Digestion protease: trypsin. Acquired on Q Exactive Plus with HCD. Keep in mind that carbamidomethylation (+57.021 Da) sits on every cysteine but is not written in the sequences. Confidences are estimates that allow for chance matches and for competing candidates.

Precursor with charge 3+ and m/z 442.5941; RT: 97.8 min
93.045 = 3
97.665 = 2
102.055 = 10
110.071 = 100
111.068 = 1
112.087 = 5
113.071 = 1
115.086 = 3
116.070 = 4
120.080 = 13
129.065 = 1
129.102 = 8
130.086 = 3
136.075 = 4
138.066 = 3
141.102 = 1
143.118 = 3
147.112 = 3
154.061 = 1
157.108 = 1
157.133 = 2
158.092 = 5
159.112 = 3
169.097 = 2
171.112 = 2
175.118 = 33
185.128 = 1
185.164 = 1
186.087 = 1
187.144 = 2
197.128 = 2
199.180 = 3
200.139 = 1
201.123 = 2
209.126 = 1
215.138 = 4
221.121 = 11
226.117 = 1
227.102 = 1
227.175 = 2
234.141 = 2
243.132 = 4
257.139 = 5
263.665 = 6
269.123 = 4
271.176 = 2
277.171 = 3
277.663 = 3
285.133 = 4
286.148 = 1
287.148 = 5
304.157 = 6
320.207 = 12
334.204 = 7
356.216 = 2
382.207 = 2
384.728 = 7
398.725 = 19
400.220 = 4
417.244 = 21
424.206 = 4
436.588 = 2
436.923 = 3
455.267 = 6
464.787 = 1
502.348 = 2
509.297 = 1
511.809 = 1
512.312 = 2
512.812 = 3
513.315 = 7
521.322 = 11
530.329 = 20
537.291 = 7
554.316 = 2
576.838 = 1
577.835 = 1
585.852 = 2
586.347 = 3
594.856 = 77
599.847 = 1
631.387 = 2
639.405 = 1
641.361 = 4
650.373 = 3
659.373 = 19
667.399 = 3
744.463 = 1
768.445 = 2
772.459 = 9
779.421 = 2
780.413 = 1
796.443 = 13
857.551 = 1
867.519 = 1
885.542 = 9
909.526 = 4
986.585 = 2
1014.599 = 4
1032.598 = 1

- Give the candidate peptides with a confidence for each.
  1. HFRLLEILER | 0.99

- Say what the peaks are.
  immonium E 102.055
immonium H 110.071
immonium R-NH3 112.087
immonium F 120.080
y1-H2O+ 157.108
y1-NH3+ 158.092
y1+ 175.118
internal-LL-CO 199.180
y3++ 209.126
internal-LE-CO 215.138
b3++ 221.121
internal-LL 227.175
internal-LE 243.132
a2+ 257.139
b4++ 277.663
b2+ 285.133
y2-H2O+ 286.148
y2+ 304.157
b5++ 334.204
internal-LLE 356.216
b6++ 398.725
y3-NH3+ 400.220
y3+ 417.244
b3-NH3+ 424.206
p-H2O+++ 436.588
p-H2O+++ M+1 436.923
b7++ 455.267
b8++ 511.809
y4-H2O+ 512.312
y8-NH3++ 512.812
y8++ 521.322
y4+ 530.329
b4-NH3+ 537.291
b4+ 554.316
y9-H2O++ 585.852
y9-NH3++ 586.347
y9++ 594.856
a5+ 639.405
y5-H2O+ 641.361
b5-NH3+ 650.373
y5+ 659.373
b5+ 667.399
a6+ 768.445
y6+ 772.459
b6-NH3+ 779.421
b6+ 796.443
y7-H2O+ 867.519
y7+ 885.542
b7+ 909.526

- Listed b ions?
  b2, b3, b4, b5, b6, b7 and b8.